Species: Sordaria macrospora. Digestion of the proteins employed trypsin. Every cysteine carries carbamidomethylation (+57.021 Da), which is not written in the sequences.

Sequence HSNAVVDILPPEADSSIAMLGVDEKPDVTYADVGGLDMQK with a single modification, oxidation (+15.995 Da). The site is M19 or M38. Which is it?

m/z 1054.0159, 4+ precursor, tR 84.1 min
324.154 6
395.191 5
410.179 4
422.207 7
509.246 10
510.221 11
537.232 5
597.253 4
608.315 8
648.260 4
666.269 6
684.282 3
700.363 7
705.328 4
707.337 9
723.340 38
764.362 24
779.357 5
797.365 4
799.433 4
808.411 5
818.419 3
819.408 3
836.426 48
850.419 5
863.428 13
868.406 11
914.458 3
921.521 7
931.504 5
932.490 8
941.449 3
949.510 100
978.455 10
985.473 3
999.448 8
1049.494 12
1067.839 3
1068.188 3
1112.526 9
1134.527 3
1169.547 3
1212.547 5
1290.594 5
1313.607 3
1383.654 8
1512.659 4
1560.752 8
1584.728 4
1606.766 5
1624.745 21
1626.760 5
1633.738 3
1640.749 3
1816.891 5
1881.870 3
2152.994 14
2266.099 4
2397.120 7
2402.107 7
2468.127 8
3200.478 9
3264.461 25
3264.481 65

The modification must be on M38, not on M19, to fit y8 at 863.428, y15 at 1624.745 and y20 at 2152.994. The modification lies on M38, hence HSNAVVDILPPEADSSIAMLGVDEKPDVTYADVGGLDM[Oxidation]QK.

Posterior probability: 0.99
Peaks accounted for: 324.154 internal PPE | 395.191 internal PPEA | 410.179 b4 | 422.207 y3 | 509.246 b5 | 510.221 internal PPEAD | 537.232 y4 | 597.253 internal PPEADS | 608.315 b6 | 700.363 y7-CH4SO | 705.328 b7-H2O | 707.337 y6 | 723.340 b7 | 764.362 y7 | 799.433 y8-CH4SO | 818.419 b8-H2O | 819.408 b8-NH3 | 836.426 b8 | 863.428 y8 | 868.406 y16-NH3^2 | 914.458 y9-CH4SO | 931.504 b9-H2O | 932.490 b9-NH3 | 941.449 y17^2 | 949.510 b9 | 978.455 y9 | 1049.494 y10 | 1212.547 y11 | 1313.607 y12 | 1560.752 y15-CH4SO | 1606.766 y15-H2O | 1624.745 y15 | 1816.891 b18 | 1881.870 y17 | 2152.994 y20 | 2266.099 y21 | 2397.120 y22 | 2468.127 y23 | 3264.481 y31